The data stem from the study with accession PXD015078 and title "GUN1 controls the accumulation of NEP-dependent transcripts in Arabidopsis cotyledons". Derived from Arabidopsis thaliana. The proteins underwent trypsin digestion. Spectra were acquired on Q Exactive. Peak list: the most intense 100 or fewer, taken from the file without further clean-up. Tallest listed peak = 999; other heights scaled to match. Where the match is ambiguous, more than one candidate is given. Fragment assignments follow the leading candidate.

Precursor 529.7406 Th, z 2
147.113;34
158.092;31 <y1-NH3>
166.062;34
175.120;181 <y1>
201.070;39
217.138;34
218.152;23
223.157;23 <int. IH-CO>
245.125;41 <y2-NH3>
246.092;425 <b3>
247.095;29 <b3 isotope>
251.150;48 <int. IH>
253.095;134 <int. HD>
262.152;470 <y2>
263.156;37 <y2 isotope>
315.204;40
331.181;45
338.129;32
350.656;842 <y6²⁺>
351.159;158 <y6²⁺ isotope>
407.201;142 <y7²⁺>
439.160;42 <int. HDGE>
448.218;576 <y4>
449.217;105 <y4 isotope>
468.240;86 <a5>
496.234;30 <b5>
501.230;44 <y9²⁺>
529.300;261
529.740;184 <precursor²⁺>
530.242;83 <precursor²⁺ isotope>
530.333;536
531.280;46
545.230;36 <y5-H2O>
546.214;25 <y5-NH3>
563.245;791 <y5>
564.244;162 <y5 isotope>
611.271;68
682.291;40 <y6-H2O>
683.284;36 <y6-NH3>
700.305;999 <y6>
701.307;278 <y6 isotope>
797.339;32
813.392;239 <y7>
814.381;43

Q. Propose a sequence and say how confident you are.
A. GGMIHDGESR
Conf.: near certain
Runners-up: nothing close

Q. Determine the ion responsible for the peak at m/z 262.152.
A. m/z 262.152 is labelled y2, which refers to the last 2 residues (SR), charge 1+.

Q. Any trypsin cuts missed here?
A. No, none.

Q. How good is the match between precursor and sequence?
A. The calculated value is m/z 529.7378, and the resulting error is +5.2 ppm.

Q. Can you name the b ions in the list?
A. b3 and b5.